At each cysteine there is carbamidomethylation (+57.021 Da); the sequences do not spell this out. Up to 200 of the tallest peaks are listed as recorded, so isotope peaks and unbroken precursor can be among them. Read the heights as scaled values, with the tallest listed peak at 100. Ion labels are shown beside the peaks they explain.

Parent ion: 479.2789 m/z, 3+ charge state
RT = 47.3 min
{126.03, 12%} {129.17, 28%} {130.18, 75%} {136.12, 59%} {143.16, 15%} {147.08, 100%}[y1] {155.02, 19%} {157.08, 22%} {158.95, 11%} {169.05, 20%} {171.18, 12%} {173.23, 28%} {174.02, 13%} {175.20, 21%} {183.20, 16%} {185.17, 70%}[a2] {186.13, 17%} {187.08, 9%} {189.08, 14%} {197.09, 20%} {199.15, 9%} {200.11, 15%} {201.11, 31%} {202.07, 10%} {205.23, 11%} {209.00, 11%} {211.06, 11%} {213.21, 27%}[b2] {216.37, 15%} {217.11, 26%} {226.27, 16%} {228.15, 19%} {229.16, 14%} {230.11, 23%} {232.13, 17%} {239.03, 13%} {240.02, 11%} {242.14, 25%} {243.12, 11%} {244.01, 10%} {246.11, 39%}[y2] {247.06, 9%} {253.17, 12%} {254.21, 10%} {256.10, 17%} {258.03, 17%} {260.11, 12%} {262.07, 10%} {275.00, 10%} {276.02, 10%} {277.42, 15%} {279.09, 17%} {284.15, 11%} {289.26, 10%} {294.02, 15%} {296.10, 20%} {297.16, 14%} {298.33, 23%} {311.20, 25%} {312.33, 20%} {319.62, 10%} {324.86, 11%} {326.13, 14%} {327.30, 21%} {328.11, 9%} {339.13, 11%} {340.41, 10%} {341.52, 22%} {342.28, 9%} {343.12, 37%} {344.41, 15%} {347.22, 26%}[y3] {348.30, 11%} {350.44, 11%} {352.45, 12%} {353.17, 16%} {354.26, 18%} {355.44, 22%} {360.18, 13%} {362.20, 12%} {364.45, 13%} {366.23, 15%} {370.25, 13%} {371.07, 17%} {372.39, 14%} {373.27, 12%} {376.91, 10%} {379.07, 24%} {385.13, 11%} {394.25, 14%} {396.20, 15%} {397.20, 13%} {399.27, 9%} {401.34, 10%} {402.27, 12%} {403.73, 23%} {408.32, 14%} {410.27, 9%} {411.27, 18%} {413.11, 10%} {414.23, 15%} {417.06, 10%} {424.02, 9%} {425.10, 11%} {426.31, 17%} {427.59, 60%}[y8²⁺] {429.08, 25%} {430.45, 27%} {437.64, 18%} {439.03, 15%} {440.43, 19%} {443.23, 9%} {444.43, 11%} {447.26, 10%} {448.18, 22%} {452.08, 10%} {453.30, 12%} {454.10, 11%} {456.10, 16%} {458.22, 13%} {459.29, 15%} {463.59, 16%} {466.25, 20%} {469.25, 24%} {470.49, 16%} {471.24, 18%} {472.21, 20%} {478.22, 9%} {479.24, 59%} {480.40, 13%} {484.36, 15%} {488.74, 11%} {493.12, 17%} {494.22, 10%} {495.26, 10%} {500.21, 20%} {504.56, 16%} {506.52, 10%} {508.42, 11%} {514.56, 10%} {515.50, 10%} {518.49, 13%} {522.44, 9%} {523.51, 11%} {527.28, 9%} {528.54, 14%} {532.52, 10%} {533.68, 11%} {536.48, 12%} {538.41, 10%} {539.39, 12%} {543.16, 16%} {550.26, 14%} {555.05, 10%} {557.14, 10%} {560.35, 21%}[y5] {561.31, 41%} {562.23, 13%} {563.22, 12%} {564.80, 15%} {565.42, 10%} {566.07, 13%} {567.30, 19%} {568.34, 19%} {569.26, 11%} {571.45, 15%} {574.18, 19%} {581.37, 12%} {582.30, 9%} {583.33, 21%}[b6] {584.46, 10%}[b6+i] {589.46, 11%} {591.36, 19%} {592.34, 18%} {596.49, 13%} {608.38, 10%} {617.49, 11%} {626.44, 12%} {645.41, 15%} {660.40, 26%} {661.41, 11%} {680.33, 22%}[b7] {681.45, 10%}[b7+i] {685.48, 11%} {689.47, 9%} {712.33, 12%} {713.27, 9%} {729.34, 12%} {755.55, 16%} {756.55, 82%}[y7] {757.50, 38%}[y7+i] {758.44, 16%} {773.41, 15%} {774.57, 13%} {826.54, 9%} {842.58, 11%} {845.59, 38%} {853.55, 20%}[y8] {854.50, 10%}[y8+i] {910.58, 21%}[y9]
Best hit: VLDTPGPPVNVTVK 99%
Mods: none | Intensity explained: 17% | Bond coverage: 8 of 13 | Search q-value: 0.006 | Source protein: Titin (TTN, Q8WZ42) | Location: 20710-20723 | Species: Homo sapiens

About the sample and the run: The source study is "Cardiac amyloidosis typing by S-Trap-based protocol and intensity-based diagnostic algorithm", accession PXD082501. Sample origin: Homo sapiens. The protein sample was treated with trypsin for digestion. Note that the data were acquired on Orbitrap Fusion with HCD fragmentation. Fragments were measured at unit resolution, so match them within 0.5 m/z.